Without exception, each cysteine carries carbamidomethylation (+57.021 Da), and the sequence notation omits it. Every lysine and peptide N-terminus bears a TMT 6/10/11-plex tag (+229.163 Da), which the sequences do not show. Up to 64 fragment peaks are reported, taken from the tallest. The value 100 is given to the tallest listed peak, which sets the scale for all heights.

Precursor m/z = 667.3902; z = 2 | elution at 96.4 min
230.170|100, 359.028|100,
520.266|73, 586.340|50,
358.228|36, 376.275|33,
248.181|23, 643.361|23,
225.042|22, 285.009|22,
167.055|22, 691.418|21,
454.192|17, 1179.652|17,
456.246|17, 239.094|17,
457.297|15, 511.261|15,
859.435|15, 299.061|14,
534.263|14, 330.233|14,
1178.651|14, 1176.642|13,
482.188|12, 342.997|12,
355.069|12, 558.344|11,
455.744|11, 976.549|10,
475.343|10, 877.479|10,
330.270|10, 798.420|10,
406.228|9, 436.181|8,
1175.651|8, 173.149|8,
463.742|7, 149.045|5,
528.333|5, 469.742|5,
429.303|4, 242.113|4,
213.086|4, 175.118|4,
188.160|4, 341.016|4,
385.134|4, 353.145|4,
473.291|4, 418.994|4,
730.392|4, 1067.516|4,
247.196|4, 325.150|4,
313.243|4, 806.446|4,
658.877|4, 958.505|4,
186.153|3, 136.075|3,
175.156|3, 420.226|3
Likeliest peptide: QVADSEVK
Estimated probability: 99%
Chemical formula: C52[13C]8H102N12[15N]2O19
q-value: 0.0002
Protein match: Rootletin (CROCC, Q5TZA2)
Taxon: Homo sapiens
Order taken from the database: none
Peak identities: tag ion at 230.170, a1 at 330.233, b1 at 358.228, y1 at 376.275, a2 at 429.303, b2 at 457.297, y2 at 475.343, b3 at 528.333, b4 at 643.361, precursor-NH3^2 at 658.877, y4 at 691.418, b5 at 730.392, y5 at 806.446, b6 at 859.435, y6 at 877.479, b7 at 958.505, y7 at 976.549

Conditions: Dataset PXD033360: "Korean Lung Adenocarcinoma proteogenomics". Taxonomy: Homo sapiens. Conditions of this sample: material: lung tissue; clinical group: never-smoker lung adenocarcinoma without EGFR or ALK alteration; extract: tryptic peptides, high-pH reversed-phase fraction, global proteome; fraction: 1. The proteins had been digested by trypsin. Instrument: Q Exactive; fragmentation: HCD.